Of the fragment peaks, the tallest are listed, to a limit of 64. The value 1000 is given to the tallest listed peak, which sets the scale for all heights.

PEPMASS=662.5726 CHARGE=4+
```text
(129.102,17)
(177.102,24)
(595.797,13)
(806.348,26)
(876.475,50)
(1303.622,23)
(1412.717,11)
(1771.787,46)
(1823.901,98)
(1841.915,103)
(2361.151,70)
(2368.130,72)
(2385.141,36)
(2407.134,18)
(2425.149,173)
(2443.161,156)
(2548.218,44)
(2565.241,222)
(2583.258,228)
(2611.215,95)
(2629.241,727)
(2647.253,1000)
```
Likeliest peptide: GFGPGKM(+15.99)DSRGEHRQDRRERPY
Confidence: toss-up
Precursor neutral mass: 2646.261 Da
Explained peaks:
```text
(129.102,17) [?]
(177.102,24) [a2+]
(595.797,13) [?]
(806.348,26) [b8+]
(876.475,50) [y6+]
(1303.622,23) [?]
(1412.717,11) [y10+]
(1771.787,46) [b16+]
(1823.901,98) [y14-H2O+]
(1841.915,103) [y14+]
(2361.151,70) [?]
(2368.130,72) [y19-H2O+]
(2385.141,36) [?]
(2407.134,18) [?]
(2425.149,173) [y20-H2O+]
(2443.161,156) [y20+]
(2548.218,44) [?]
(2565.241,222) [?]
(2583.258,228) [?]
(2611.215,95) [?]
(2629.241,727) [?]
(2647.253,1000) [p+]
```

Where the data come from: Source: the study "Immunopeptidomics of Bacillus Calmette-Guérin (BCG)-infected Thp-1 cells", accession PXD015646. Conditions of this sample: organism: Homo sapiens infected with Mycobacterium bovis BCG; strain: THP-1; material: macrophage-like cells (PMA-differentiated); treatment: infection with BCG-GFP; extract: HLA class I-bound peptides (W6/32 immunoprecipitation); fraction: pooled even HPLC fractions. Protease treatment was omitted before the peptides were measured. MS used: Orbitrap Fusion Lumos.